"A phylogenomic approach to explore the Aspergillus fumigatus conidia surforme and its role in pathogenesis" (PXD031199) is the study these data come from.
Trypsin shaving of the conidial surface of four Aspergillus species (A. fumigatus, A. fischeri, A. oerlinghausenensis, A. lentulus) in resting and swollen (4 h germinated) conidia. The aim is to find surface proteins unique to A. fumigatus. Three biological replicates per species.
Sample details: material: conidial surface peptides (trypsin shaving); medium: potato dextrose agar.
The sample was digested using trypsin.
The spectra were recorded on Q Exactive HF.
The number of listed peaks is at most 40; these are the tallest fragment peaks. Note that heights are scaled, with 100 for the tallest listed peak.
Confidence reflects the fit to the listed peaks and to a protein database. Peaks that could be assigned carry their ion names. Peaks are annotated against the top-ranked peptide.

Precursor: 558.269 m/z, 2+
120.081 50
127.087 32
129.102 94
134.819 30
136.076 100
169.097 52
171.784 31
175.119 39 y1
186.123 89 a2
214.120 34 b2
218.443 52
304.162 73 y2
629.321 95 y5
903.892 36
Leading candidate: NVTGDPIDER
Chance of being right: 85%
Next best: none
Theoretical neutral mass: 1114.5255 Da; Share of listed intensity explained: 41%; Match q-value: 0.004; Observed mass: 1114.523 Da; Specificity: one end was not made by the enzyme; Order not shown by the fragments: N1-V2, T3-D5, P6-D8